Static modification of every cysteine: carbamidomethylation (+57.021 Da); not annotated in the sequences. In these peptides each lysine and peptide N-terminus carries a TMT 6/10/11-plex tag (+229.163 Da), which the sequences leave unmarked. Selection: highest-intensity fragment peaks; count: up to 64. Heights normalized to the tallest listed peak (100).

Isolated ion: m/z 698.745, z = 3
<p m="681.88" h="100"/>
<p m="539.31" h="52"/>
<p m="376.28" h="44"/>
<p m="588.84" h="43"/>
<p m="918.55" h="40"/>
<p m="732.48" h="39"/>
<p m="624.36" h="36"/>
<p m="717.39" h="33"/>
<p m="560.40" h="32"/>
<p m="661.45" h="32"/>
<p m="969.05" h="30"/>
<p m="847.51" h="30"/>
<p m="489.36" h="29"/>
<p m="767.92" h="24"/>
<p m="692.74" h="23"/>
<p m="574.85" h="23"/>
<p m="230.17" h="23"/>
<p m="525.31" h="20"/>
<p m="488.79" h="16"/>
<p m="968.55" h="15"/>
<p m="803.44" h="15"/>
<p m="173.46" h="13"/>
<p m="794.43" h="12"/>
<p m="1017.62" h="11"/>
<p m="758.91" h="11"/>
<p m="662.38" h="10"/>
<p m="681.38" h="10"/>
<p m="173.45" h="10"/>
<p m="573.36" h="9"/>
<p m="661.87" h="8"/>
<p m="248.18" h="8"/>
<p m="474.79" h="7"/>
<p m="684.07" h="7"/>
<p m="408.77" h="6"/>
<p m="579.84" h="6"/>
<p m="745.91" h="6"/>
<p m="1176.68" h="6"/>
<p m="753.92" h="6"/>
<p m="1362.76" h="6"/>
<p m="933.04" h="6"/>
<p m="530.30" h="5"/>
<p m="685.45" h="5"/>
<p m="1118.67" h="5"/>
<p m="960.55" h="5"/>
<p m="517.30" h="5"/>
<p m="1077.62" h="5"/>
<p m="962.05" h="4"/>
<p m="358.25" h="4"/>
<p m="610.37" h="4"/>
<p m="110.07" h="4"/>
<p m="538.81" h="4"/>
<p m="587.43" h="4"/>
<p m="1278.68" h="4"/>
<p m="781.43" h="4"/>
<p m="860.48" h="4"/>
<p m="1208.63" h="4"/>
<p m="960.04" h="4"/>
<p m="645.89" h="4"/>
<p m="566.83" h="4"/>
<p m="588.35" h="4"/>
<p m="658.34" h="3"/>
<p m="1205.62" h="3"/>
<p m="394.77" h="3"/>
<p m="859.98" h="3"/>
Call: KQTCTVADATAIK
Confidence in the match: 99%
Formula: C82[13C]12H163N20[15N]3O27S | Calculated mass: 2093.2123 Da | Intensity explained: 74% | Cleavages seen: 12 of 12 | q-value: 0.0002 | Species: Homo sapiens | Neutral mass: 2093.213 Da
Fragment matches: b8++ at 681.88 | b5++ at 539.31 | y1+ at 376.28 | b6++ at 588.84 | y7+ at 918.55 | y5+ at 732.48 | b7++ at 624.36 | b9++ at 717.39 | y3+ at 560.40 | y4+ at 661.45 | y6+ at 847.51 | y2+ at 489.36 | b10++ at 767.92 | precursor-H2O+++ at 692.74 | cleaved tag at 230.17 | b4++ at 488.79 | b11++ at 803.44 | b11-H2O++ at 794.43 | y8+ at 1017.62 | b10-H2O++ at 758.91 | b3++ at 408.77 | b6-H2O++ at 579.84 | b6+ at 1176.68 | b8+ at 1362.76 | b5-H2O++ at 530.30 | y9+ at 1118.67 | b5+ at 1077.62 | b2++ at 358.25 | b1+ at 587.43 | y10+ at 1278.68 | b12++ isotope at 860.48 | b12++ at 859.98

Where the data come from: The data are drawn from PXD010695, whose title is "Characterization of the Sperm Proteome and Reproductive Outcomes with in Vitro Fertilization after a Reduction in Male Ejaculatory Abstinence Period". Source organism: Homo sapiens. Conditions of this sample: material: sperm from semen; clinical group: normal. The proteins were cleaved with trypsin. Which instrument and fragmentation? Orbitrap Fusion and HCD.